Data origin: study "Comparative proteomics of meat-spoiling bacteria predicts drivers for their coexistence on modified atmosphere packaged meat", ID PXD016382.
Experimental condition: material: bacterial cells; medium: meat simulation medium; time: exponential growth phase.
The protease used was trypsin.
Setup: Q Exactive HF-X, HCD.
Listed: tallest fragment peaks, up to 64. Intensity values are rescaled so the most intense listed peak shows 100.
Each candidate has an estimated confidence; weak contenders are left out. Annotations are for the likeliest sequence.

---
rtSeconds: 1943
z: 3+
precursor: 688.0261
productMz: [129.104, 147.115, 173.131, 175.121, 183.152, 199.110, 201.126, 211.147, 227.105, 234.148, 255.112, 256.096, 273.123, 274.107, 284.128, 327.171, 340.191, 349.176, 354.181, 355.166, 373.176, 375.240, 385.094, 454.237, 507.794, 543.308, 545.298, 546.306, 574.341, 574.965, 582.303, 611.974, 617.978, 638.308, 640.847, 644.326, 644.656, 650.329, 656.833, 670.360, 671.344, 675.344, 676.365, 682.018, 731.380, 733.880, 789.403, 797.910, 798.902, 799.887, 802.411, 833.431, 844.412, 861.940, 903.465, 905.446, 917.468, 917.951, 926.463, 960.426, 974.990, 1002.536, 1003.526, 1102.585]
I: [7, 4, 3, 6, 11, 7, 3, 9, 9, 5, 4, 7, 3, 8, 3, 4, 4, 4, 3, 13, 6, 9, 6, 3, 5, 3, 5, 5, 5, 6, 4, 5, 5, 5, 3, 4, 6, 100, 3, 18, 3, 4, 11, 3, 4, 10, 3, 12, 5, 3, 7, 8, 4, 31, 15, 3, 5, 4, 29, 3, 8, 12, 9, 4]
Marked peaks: 650.329 is y18^3+, 861.940 is y16^2+, 926.463 is y17^2+, 670.360 is y6-18, 355.166 is internal PEGA, 797.910 is y14^2+, 183.152 is a2, 676.365 is y12^2+, 733.880 is y13^2+, 375.240 is y3, 211.147 is b2, 974.990 is y18^2+, 833.431 is y15^2+, 574.965 is y16^3+, 175.121 is y1, 617.978 is y17^3+, 507.794 is y9^2+, 917.951 is y17-17^2+, 340.191 is b3, 844.412 is b16^2+, 682.018 is precursor-18^3+, 671.344 is y6-17, 284.128 is internal PEG, 640.847 is y11^2+, 789.403 is y14-17^2+
Call: LPEGAQDAHEAVRPTDVTR [0.99]
Molecular formula: C86H140N28O31
Explained intensity: 61%
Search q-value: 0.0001
Measured neutral mass: 2061.056 Da
Stretches of unproven order: H9-E10, A11-D16, V17-T18